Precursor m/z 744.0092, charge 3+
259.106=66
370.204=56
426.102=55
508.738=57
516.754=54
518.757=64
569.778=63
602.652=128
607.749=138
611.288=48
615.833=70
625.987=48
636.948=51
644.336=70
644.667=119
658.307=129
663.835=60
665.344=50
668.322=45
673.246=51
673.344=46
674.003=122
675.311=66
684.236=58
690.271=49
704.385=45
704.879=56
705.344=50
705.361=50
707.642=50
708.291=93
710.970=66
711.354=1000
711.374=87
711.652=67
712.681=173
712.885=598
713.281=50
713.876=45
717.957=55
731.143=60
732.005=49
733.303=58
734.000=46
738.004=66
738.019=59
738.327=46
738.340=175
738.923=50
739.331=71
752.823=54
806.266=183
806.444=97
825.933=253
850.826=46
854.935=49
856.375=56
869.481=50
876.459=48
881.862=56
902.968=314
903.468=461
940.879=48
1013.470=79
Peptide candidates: {"GGSGS[Phospho]PGPEPPGRPDGPSLLYR": "80%", "GGS[Phospho]GSPGPEPPGRPDGPSLLYR": "10%"}
Localization is not certain.
Species: Homo sapiens
Explained peaks, assuming the first: b(4) 259.106 | b(5) 426.102 | y(11)++ 615.833 | b(9)-H3PO4 708.291 | p-H3PO4+++ 711.354 | y(13)++ 712.885 | p-H2O+++ 738.004 | p-NH3+++ 738.340 | b(9) 806.266 | y(15)++ 825.933 | y(17)++ 902.968 | y(17)++ iso1 903.468

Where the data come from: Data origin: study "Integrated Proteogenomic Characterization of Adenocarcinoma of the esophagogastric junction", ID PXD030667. Source organism: Homo sapiens. The proteins underwent trypsin digestion. Recorded on autoflex.